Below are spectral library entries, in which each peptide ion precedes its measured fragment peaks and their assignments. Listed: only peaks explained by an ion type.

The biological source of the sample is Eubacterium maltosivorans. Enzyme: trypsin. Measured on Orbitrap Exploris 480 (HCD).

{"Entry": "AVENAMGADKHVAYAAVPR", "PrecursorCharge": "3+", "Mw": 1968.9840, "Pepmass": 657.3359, "x": [102.055, 110.071, 143.118, 171.113, 186.088, 244.130, 255.145, 272.170, 297.120, 300.155, 315.129, 371.239, 442.275, 485.234, 492.267, 513.316, 556.320, 562.765, 612.292, 613.834, 676.377, 677.862, 743.385, 747.413, 778.909, 827.413, 835.926, 846.480, 891.439, 891.933, 900.455, 983.539, 1354.730], "intensity": [543, 904, 10000, 5176, 666, 783, 774, 1519, 1116, 828, 1283, 492, 815, 1781, 964, 2251, 1696, 812, 715, 936, 4270, 4658, 4053, 6963, 2764, 647, 3225, 3289, 1484, 2244, 4670, 2827, 755], "ion": ["immonium E", "immonium H", "a2", "b2", "internal NA", "internal DK", "y2-NH3", "y2", "internal ENA-H2O", "b3", "internal ENA", "y3", "y4", "b5", "y9++", "y5", "y10++", "b11++", "b12++", "y11++", "y6", "y13++", "y14++", "y7", "y15++", "y16-NH3++", "y16++", "y8", "y17-H2O++", "y17-NH3++", "y17++", "y9", "y13"]}
Confidence: 0.99

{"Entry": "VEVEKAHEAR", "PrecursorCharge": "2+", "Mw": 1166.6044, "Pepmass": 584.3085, "x": [102.055, 175.120, 201.123, 229.118, 240.134, 246.156, 258.144, 328.187, 338.145, 356.198, 358.161, 375.196, 411.714, 420.719, 429.235, 457.229, 470.253, 512.257, 525.768, 534.775, 575.301, 638.349, 656.361, 711.388, 793.416, 822.420, 840.430, 894.465, 922.460, 939.500], "intensity": [400, 1396, 4924, 10000, 1446, 3863, 669, 1880, 303, 1888, 418, 1471, 1591, 1598, 382, 858, 8160, 4135, 2383, 3822, 783, 553, 772, 5389, 325, 498, 6919, 329, 1438, 5930], "ion": ["immonium E", "y1", "a2", "b2", "internal EK-H2O", "y2", "internal EK", "b3", "internal AHE", "y6++", "internal EVE", "y3", "y7-H2O++", "y7++", "a4", "b4", "y8++", "y4", "y9-H2O++", "y9++", "p-H2O++", "b6-H2O", "b6", "y6", "b7", "y7-H2O", "y7", "a8", "b8", "y8"]}
Confidence: 0.99

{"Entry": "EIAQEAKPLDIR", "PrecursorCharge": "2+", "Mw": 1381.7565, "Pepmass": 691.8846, "x": [175.120, 200.105, 215.139, 288.202, 296.160, 329.145, 570.821, 613.366, 682.884, 741.461, 812.496, 941.536, 1069.599, 1095.568, 1140.642], "intensity": [1083, 1243, 2935, 10000, 1168, 970, 3380, 5838, 2764, 1634, 3372, 2356, 1293, 2641, 2072], "ion": ["y1", "internal AQ", "a2", "y2", "b3-H2O", "internal AQE", "y10++", "y5", "p-H2O++", "y6", "y7", "y8", "y9", "b10", "y10"]}
Confidence: 0.99